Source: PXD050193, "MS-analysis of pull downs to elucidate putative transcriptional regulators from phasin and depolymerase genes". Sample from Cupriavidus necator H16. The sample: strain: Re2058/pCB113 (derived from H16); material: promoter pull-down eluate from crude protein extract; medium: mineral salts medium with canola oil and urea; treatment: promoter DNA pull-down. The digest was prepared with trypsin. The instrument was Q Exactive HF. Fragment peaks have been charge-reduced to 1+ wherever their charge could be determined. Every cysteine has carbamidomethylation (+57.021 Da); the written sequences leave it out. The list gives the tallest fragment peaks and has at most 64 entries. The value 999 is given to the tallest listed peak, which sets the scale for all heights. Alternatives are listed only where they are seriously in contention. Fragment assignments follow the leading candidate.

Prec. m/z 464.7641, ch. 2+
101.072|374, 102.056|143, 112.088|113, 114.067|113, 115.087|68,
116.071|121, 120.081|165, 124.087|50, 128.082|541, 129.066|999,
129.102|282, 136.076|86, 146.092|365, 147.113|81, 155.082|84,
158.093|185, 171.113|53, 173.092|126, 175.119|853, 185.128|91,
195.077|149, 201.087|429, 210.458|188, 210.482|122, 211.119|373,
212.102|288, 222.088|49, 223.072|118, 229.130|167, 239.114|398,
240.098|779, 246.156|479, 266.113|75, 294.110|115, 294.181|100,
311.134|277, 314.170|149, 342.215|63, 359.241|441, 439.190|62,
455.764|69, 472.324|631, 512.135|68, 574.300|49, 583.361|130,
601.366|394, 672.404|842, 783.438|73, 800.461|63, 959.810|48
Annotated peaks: 175.119 = y1 +R, 246.156 = y2 +A, 359.241 = y3 +L, 472.324 = y4 +L, 601.366 = y5 +E, 672.404 = y6 +A, 800.461 = y7 +Q, 158.093 = y1-NH3, 342.215 = y3-NH3, 583.361 = y5-H2O, 783.438 = y7-NH3, 239.114 = b2-H2O, 240.098 = b2-NH3, 311.134 = b3-NH3, 439.190 = b4-H2O, 101.072 = a1, 229.130 = a2, 173.092 = internal AE-CO, 185.128 = internal LA, 201.087 = internal AE, 314.170 = internal AEL, 102.056 = E immonium, 112.088 = R-NH3 immonium
Candidates, best first:
* QQAELLAR 99%
Modifications: none
Formula: C39H69N13O13
Calculated monoisotopic mass: 927.5138 Da
Mass error: -0.1 ppm
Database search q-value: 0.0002
Order not fixed by the main ion series: none